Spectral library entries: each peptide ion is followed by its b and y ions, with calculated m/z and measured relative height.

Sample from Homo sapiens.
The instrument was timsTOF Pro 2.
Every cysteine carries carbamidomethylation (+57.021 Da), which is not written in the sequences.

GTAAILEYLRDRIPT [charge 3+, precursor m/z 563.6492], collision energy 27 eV
[
230.114: 13% b_3
301.151: 28% b_4
414.235: 17% b_5
486.303: 14% y_4
517.293: 26% y_8^2+
527.319: 26% b_6
581.814: 28% y_9^2+
601.330: 19% y_5
638.356: 33% y_10^2+
694.898: 46% y_11^2+
730.417: 61% y_12^2+
736.915: 15% b_13^2+
757.432: 18% y_6
765.936: 100% y_13^2+
]

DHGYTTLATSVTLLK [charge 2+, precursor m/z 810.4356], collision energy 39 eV
[
253.093: 42% b_2
310.115: 100% b_3
473.178: 72% b_4
474.329: 62% y_4
573.397: 53% y_5
574.226: 62% b_5
660.429: 74% y_6
675.273: 30% b_6
761.477: 37% y_7
788.357: 39% b_7
832.514: 34% y_8
859.394: 44% b_8
945.598: 42% y_9
960.442: 36% b_9
1046.646: 40% y_10
1047.474: 28% b_10
1147.693: 43% y_11
1310.757: 64% y_12
1360.674: 48% b_13
1367.778: 42% y_13
1473.758: 25% b_14
]

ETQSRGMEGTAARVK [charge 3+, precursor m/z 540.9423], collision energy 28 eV
[
402.282: 53% y_3
416.238: 83% y_8^2+
473.319: 57% y_4
544.357: 63% y_5
588.319: 94% y_11^2+
631.835: 100% y_12^2+
645.404: 59% y_6
659.311: 52% b_6
695.865: 69% y_13^2+
702.426: 88% y_7
746.388: 85% y_14^2+
790.351: 28% b_7
831.468: 57% y_8
919.394: 57% b_8
962.509: 28% y_9
976.415: 72% b_9
]